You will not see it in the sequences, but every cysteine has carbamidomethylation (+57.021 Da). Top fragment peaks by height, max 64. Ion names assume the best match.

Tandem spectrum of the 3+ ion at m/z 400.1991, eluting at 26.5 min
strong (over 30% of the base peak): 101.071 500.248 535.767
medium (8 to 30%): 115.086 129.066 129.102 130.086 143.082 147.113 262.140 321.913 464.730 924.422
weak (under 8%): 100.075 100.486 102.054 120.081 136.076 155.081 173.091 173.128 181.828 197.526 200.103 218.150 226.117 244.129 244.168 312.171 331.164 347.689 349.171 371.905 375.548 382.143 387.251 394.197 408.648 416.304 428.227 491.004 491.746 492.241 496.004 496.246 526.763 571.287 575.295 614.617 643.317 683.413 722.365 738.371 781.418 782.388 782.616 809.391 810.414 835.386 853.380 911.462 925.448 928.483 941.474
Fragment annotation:
ion	m/z
a2	101.071
imm(E)	102.054
int. AA-CO	115.086
imm(F)	120.081
b2	129.066
y1-H2O	129.102
y1-NH3	130.086
int. AA	143.082
y1	147.113
b3	200.103
y2-H2O	244.129
y2	262.140
y3-H2O	331.164
y3	349.171
precursor-H2O 3+	394.197
int. AAER	428.227
y7 2+	464.730
y8 2+	500.248
y9-H2O 2+	526.763
y9 2+	535.767
y10 2+	571.287
y6-NH3	782.388
Candidate sequences:
  GAAAERFFSDK (99%)
Molecular formula: C53H79N15O17
Precursor error: -2.0 ppm
Intensity explained: 74%
Source protein: ADP-dependent glucokinase (ADPGK, Q9BRR6)
Location: 126-136
Organism: Homo sapiens
Residues whose order the peaks leave open: E5-F8

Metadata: Taxonomy: Homo sapiens. Proteolysis was carried out with trypsin. Fragmentation | HCD.